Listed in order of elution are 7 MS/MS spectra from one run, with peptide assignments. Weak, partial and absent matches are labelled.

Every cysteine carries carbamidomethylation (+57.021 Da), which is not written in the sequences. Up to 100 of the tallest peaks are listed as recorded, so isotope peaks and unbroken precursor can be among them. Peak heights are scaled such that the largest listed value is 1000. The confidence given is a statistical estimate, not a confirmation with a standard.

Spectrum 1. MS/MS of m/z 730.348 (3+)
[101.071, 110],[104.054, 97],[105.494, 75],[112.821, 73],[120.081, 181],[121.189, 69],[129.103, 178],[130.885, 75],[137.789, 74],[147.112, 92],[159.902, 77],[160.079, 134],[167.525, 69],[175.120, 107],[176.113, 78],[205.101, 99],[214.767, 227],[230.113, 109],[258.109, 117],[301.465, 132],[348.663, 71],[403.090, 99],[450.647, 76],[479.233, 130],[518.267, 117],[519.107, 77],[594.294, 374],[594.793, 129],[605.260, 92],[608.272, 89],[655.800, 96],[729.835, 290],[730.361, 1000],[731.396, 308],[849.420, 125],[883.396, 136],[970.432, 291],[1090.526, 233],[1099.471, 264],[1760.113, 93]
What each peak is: nothing assigned
Candidates, best first: no confident match

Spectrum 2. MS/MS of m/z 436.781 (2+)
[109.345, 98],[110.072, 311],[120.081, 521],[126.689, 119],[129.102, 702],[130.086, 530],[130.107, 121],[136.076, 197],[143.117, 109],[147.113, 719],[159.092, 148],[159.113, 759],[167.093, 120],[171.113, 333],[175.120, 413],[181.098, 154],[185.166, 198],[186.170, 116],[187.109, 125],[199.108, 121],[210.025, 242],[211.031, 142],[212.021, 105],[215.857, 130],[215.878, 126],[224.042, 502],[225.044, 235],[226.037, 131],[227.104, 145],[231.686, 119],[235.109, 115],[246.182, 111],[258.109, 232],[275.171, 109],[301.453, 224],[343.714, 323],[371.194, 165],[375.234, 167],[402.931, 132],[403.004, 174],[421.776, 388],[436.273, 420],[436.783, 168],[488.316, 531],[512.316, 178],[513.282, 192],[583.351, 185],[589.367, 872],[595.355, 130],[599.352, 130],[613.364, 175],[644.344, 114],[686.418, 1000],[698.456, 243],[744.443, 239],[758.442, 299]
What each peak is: 175.12 y1 +R, 375.23 y3 +TV, 488.32 y4 +L, 589.37 y5 +T, 171.11 b2 +GL, 698.46 b7, 143.12 a2, 436.78 parent^2
Candidates, best first:
* GLLTLTVR	80%
* other	20%

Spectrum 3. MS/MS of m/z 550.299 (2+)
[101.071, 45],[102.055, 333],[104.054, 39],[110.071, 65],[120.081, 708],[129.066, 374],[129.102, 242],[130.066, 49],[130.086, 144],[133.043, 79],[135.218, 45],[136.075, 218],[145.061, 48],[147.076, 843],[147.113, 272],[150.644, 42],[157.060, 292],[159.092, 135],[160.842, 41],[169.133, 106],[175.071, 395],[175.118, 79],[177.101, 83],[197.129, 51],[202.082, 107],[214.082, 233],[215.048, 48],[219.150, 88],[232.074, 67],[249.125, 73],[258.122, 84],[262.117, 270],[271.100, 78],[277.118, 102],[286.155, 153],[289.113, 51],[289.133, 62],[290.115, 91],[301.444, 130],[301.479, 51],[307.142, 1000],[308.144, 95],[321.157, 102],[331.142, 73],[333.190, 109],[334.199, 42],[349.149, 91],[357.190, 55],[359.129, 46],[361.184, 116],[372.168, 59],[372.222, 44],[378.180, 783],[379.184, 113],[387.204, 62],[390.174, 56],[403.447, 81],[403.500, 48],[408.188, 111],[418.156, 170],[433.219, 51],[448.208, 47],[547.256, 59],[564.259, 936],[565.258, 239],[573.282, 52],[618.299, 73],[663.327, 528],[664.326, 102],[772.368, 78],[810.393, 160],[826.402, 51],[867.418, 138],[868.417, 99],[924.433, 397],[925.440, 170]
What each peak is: nothing assigned
Candidates, best first: no confident match
Several fragments fit a peptide of similar m/z: SSGGFVWACK (2+), giving 147.11 y1, 175.07 b2, 289.11 b4, 307.14 y2, 378.18 y3, 564.26 y4, 663.33 y5, 810.39 y6, 867.42 y7

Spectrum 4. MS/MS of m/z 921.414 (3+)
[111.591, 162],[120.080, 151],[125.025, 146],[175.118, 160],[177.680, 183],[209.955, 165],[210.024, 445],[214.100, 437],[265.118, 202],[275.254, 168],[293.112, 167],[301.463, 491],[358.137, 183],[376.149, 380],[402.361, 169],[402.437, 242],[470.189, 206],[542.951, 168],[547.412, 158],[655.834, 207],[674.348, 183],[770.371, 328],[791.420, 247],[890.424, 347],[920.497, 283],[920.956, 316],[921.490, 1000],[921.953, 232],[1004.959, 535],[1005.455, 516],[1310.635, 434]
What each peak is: nothing assigned
Candidates, best first: unassigned

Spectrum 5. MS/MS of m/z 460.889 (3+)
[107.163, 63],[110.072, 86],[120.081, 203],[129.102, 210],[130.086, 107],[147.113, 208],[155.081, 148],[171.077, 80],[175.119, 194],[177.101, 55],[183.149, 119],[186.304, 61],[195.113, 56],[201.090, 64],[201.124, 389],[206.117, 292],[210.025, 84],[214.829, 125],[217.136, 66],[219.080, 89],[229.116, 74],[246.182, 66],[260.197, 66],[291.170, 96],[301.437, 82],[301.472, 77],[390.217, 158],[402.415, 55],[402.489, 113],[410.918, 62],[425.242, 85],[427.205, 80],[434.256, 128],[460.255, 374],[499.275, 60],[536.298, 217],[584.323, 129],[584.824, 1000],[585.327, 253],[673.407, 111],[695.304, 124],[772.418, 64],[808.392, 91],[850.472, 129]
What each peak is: nothing assigned
Candidates, best first: unassigned

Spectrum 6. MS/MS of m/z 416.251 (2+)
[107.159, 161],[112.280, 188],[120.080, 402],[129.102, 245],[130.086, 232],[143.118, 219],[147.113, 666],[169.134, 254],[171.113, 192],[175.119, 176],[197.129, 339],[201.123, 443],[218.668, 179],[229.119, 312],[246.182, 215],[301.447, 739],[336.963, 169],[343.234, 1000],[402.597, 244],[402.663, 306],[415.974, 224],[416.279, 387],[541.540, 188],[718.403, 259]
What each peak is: 147.11 y1 +K, 246.18 y2 +V, 343.23 y3 +P, 229.12 b2 +LD, 129.10 y1-18, 130.09 y1-17, 201.12 a2, 169.13 PV-28 internal, 197.13 PV internal, 120.08 Imm-F
Candidates, best first:
* LDIFPVK	90%
Order not fixed by the main ion series: L1-D2, I3-F4

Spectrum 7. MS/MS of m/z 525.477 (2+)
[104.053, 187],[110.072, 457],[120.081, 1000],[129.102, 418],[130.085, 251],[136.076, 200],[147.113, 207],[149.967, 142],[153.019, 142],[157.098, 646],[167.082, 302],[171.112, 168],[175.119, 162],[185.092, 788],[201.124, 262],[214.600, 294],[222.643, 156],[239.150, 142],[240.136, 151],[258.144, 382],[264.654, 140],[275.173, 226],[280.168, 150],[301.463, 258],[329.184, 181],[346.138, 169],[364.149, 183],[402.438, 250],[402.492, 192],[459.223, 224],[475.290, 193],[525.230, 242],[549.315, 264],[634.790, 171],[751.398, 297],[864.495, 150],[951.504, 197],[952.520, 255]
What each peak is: nothing assigned
Candidates, best first: none found

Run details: Origin (species): Sus scrofa domesticus. Proteolytic enzyme: trypsin. Setup: Q Exactive HF, HCD.